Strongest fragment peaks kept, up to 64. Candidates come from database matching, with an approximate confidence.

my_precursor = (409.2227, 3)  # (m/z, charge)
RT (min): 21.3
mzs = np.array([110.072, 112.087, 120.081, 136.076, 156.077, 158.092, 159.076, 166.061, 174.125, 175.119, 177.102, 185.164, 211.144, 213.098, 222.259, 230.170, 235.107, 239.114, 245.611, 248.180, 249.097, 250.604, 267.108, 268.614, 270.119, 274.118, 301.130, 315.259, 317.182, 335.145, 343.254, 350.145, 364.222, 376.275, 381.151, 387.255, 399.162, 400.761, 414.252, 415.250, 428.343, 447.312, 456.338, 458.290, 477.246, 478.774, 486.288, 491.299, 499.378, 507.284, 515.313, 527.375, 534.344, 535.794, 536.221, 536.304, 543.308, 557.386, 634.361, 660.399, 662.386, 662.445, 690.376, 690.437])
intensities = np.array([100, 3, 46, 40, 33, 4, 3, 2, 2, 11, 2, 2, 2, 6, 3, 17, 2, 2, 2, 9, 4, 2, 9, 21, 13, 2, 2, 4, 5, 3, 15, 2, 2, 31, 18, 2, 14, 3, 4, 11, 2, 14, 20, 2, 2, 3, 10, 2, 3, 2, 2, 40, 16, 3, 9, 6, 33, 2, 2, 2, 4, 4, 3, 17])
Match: (+229.16)-LIAYHEGGH
Match probability: 0.99
Formula: C53[13C]4H85N14[15N]O15 | Precursor error: +0.7 ppm | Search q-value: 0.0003 | Observed mass: 1224.646 Da | Peptide ends: one end was not made by the enzyme | Order taken from the database: none
Fragment assignments:
110.072 → imm(H)
136.076 → imm(Y)
527.375 → b3+
156.077 → y1+
268.614 → y5++
456.338 → b2+
381.151 → y4-H2O+
230.170 → whole tag
690.437 → b4+
343.254 → b1+
399.162 → y4+
270.119 → y3+
536.221 → y5+
267.108 → internal-HE
213.098 → y2+
249.097 → internal-HE-H2O
662.445 → a4+
315.259 → a1+
414.252 → b5++
499.378 → a3+
535.794 → b8++
478.774 → b6++
350.145 → y6++
507.284 → b7++
428.343 → a2+
235.107 → internal-AY
301.130 → internal-YH
239.114 → internal-HE-CO

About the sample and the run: The specimen is from Oceanidesulfovibrio marinus. Conditions of this sample: run type: fraction series; strain: CS1; material: cells. The sample was digested using trypsin. Fragmentation by HCD; spectra measured on Q Exactive Plus.